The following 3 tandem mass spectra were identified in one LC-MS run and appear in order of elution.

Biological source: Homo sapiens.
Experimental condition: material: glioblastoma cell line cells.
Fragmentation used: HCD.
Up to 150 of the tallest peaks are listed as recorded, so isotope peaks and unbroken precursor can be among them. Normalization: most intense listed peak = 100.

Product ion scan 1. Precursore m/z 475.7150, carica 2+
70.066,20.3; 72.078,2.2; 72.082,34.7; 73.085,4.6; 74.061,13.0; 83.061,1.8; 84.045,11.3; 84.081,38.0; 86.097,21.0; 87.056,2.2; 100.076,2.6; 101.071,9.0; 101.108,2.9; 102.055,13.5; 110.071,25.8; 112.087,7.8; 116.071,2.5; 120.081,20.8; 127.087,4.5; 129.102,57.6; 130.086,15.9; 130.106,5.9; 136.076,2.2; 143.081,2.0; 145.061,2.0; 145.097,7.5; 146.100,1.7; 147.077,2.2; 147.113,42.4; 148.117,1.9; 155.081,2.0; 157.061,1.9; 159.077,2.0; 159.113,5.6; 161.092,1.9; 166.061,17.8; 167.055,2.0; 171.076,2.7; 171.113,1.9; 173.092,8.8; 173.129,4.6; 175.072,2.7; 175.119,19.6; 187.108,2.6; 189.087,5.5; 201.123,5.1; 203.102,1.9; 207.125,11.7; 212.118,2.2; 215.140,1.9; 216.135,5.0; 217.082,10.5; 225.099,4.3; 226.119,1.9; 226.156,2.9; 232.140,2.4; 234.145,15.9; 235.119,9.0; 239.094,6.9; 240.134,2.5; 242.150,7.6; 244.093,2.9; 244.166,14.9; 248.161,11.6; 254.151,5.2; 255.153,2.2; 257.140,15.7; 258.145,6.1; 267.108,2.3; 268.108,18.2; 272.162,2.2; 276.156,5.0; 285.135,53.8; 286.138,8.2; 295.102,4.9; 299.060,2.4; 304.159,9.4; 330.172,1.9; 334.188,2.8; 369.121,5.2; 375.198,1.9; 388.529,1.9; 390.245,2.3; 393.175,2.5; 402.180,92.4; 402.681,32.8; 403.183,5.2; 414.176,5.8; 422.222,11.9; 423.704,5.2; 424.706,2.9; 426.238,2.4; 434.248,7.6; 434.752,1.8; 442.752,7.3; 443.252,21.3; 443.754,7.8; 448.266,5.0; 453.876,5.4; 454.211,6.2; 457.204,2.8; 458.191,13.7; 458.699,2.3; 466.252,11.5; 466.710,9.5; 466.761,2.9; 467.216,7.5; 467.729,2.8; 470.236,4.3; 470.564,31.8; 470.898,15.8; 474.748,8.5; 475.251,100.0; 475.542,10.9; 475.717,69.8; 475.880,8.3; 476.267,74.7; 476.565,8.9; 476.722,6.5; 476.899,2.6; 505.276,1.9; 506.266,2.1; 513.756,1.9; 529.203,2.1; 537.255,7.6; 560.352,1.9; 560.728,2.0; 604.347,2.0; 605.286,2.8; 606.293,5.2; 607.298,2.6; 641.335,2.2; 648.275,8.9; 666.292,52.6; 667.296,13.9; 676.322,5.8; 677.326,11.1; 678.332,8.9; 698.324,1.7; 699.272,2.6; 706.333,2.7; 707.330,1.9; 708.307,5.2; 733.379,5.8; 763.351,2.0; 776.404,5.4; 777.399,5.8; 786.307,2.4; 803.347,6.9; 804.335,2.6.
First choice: FHEDSTSK
Confidence: confident
Lower-ranked matches: -
Intensity explained: 44%
Bonds covered: 6 of 7
Neutral mass: 949.415 Da
Matched peaks:
74.061	imm. T
84.045	imm. E-H2O
84.081	imm. K-NH3
101.108	imm. K
102.055	imm. E
110.071	imm. H
120.081	imm. F
129.102	y1-H2O
130.086	y1-NH3
130.106	y1-H2O M+1
147.113	y1
148.117	y1 M+1
203.102	y4-NH3^2
216.135	y2-H2O
234.145	y2
257.140	a2
258.145	a2 M+1
285.135	b2
286.138	b2 M+1
393.175	y7-H2O^2
402.180	y7^2
402.681	y7^2 M+1
403.183	y7^2 M+2
414.176	b3
422.222	y4
466.710	p-H2O^2
467.216	p-H2O^2 M+1
475.717	p^2
529.203	b4
537.255	y5
666.292	y6
667.296	y6 M+1
699.272	b6-H2O
786.307	b7-H2O
803.347	y7
Probable second peptide in the scan: ATVATENNK (2+, m/z 474.24): b2 173.092, b3 272.162, y3 375.198, y5 605.286, y6 676.322

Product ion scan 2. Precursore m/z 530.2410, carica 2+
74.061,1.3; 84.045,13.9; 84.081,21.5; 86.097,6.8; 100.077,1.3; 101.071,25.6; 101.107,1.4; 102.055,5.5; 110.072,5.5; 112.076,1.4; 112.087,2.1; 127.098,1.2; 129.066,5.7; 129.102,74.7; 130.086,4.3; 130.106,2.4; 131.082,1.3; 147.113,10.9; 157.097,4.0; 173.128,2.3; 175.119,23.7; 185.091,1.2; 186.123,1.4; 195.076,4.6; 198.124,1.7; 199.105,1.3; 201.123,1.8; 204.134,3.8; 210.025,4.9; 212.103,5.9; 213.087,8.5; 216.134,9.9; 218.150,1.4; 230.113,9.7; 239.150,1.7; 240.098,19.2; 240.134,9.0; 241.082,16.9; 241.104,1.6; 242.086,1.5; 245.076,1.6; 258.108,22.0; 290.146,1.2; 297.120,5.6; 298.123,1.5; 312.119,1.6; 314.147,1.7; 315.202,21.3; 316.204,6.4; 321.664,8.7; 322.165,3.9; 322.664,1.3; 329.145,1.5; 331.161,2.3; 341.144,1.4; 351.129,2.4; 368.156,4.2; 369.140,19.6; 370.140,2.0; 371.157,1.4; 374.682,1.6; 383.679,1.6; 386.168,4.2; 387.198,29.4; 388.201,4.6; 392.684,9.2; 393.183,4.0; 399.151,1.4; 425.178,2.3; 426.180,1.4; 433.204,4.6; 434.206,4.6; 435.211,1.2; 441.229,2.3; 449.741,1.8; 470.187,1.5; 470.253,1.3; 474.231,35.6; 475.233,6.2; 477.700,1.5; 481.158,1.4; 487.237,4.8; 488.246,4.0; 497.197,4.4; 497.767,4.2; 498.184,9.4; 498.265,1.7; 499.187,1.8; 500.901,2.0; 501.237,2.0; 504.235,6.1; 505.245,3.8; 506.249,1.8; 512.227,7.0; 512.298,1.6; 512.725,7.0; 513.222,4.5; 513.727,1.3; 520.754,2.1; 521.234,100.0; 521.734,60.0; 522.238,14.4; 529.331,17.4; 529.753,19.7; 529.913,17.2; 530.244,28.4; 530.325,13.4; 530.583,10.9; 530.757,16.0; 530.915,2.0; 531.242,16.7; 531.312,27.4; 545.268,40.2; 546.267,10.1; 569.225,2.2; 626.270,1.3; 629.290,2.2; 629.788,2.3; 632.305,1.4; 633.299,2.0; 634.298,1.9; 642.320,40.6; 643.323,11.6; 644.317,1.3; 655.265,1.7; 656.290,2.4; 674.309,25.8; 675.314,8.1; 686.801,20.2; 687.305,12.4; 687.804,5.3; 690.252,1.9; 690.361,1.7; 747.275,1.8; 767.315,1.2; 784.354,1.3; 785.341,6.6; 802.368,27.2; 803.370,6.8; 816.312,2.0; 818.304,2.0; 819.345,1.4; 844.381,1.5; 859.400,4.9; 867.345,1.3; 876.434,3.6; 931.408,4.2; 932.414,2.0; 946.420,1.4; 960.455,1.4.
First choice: QEQEASPDR
Confidence: confident
Lower-ranked matches: -
Intensity explained: 49%
Bonds covered: 8 of 8
Neutral mass: 1058.467 Da
Matched peaks:
84.045	imm. E-H2O
101.071	a1
102.055	imm. E
112.087	imm. R-NH3
157.097	internal SP-CO
175.119	y1
185.091	internal SP
213.087	internal PD
230.113	a2
240.098	b2-H2O
241.082	b2-NH3
241.104	b2-H2O M+1
242.086	b2-NH3 M+1
258.108	b2
290.146	y2
329.145	y6-NH3^2
368.156	b3-H2O
369.140	b3-NH3
370.140	b3-NH3 M+1
371.157	internal ASPD
386.168	b3
387.198	y3
388.201	y3 M+1
392.684	y7-H2O^2
393.183	y7-H2O^2 M+1
474.231	y4
475.233	y4 M+1
497.197	b4-H2O
498.184	b4-NH3
499.187	b4-NH3 M+1
521.234	p-H2O^2
521.734	p-H2O^2 M+1
522.238	p-H2O^2 M+2
545.268	y5
546.267	y5 M+1
569.225	b5-NH3
655.265	b6-H2O
674.309	y6
675.314	y6 M+1
784.354	y7-H2O
785.341	y7-NH3
802.368	y7
803.370	y7 M+1
867.345	b8-H2O
931.408	y8
932.414	y8 M+1

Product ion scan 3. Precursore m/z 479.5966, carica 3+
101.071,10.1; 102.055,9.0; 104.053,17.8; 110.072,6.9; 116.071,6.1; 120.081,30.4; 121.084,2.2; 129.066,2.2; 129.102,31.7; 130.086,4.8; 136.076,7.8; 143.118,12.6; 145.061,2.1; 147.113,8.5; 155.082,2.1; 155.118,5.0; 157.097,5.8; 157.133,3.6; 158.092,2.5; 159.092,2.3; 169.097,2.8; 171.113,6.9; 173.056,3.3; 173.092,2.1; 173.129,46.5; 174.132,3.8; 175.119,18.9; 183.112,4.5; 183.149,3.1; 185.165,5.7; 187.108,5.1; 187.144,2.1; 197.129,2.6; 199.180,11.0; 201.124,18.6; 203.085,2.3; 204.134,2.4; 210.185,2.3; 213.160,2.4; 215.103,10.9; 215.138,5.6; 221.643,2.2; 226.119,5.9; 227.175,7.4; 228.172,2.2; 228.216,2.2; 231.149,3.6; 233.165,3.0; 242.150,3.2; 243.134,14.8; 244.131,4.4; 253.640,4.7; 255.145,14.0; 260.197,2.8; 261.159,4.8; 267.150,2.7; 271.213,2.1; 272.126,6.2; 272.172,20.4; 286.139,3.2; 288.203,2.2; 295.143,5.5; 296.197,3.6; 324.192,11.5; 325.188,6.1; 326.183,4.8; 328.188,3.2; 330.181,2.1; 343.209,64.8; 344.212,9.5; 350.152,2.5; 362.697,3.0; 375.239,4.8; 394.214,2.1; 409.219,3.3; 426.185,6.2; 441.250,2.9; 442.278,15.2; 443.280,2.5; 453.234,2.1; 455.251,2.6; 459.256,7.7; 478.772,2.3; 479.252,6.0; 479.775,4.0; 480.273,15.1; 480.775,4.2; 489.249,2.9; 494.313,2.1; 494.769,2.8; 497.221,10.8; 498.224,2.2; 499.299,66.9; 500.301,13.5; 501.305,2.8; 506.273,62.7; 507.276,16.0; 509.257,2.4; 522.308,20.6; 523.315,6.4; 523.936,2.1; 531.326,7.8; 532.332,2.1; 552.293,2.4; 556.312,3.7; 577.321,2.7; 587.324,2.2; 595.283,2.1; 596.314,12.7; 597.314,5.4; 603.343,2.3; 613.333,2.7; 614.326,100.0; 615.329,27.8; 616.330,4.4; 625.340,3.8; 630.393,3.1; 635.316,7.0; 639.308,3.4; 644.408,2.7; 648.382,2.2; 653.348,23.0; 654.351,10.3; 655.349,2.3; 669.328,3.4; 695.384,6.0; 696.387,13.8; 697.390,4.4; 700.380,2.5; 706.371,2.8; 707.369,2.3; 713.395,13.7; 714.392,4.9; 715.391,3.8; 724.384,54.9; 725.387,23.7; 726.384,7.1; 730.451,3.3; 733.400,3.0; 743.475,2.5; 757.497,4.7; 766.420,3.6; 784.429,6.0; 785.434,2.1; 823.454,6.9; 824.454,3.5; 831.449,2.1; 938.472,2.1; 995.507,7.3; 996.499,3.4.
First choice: KVFFMAVDGVAPR
Confidence: confident
Lower-ranked matches: -
Intensity explained: 63%
Bonds covered: 11 of 12
Neutral mass: 1435.768 Da
Matched peaks:
104.053	imm. M
120.081	imm. F
121.084	imm. F M+1
129.102	internal GV-CO
143.118	internal AV-CO
145.061	internal DG-CO
157.097	internal GV
158.092	y1-NH3
169.097	internal AP
171.113	internal AV
173.056	internal DG
175.119	y1
187.108	internal VD-CO
203.085	internal MA
215.103	internal VD
221.643	y4^2
228.172	b2
255.145	y2-NH3
267.150	internal FF-CO
272.126	internal VDG
272.172	y2
286.139	internal AVD
295.143	internal FF
325.188	internal GVAP
326.183	y3-NH3
343.209	y3
344.212	y3 M+1
350.152	internal FMA
362.697	b6^2
375.239	b3
394.214	internal VFF
426.185	internal FFM
442.278	y4
443.280	y4 M+1
489.249	b9-H2O^2
494.313	a4
497.221	internal FFMA
498.224	internal FFMA M+1
499.299	y5
500.301	y5 M+1
501.305	y5 M+2
522.308	b4
523.315	b4 M+1
596.314	y6-H2O
597.314	y6-H2O M+1
614.326	y6
615.329	y6 M+1
616.330	y6 M+2
653.348	b5
654.351	b5 M+1
655.349	b5 M+2
695.384	y7-H2O
696.387	a6
697.390	a6 M+1
706.371	b6-H2O
707.369	b6-H2O M+1
713.395	y7
714.392	y7 M+1
715.391	y7 M+2
724.384	b6
725.387	b6 M+1
726.384	b6 M+2
766.420	y8-H2O
784.429	y8
785.434	y8 M+1
823.454	b7
824.454	b7 M+1
995.507	b9